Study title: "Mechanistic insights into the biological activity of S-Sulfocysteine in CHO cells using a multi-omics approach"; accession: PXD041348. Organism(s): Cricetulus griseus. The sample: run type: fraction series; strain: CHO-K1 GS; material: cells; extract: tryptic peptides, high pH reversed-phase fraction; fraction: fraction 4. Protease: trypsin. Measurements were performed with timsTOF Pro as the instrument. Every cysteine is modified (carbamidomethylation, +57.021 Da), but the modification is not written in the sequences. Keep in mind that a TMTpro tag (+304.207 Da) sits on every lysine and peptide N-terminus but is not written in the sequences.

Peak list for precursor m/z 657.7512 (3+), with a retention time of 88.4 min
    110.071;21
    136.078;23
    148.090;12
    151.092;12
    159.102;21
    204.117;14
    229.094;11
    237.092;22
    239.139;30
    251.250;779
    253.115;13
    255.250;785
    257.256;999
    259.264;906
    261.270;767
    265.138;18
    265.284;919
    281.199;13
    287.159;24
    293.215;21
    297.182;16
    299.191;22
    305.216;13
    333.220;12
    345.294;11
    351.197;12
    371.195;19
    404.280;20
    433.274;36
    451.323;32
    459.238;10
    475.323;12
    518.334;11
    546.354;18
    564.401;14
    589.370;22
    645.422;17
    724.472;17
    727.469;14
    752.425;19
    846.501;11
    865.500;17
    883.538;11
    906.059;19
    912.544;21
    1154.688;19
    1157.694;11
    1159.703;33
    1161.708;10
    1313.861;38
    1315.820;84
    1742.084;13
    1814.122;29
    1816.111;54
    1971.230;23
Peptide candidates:
  QIVSNLEKK | 55%
  QLVSNLEKK | 30%
Leucine and isoleucine cannot be told apart here.
Annotation, taking the likeliest candidate:
- 433.274: b1
- 451.323: y1
- 546.354: b2
- 645.422: b3
- 305.216: intact tag
- 846.501: b5